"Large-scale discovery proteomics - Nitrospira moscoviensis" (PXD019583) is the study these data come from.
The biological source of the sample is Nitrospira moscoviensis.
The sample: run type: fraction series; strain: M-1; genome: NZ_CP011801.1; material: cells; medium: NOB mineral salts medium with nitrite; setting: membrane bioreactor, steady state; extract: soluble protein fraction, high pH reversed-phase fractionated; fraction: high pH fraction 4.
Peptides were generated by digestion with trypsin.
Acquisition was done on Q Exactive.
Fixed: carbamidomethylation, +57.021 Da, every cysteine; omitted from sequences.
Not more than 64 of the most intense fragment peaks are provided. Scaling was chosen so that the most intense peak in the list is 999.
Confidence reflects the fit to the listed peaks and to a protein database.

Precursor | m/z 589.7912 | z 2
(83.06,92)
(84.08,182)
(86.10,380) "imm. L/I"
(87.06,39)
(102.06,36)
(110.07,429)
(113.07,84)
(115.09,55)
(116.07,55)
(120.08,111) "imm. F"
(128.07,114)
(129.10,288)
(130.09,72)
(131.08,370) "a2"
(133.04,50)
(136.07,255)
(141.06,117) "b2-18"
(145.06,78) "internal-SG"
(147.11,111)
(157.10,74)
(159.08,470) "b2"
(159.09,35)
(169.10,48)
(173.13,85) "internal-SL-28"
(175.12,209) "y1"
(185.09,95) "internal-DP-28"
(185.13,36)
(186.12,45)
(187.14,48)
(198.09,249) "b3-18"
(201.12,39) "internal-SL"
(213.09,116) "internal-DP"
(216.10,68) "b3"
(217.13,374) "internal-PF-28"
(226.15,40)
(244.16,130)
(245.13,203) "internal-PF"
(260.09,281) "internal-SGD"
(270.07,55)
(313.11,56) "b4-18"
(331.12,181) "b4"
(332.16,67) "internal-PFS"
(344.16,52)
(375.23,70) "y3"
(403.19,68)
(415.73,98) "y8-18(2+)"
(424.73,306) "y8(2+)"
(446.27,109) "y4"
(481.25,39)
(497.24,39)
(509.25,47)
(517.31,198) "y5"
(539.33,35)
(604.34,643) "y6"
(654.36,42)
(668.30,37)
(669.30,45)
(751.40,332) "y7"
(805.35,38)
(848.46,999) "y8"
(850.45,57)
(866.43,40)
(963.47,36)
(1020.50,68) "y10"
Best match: ASGDPFSAASLR
ID confidence: 99%
Runners-up: nothing close
Theoretical neutral mass: 1177.5728 Da
Share of listed intensity explained: 68%
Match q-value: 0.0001
Organism: Nitrospira moscoviensis
Order taken from the database: A1-S2, S10-L11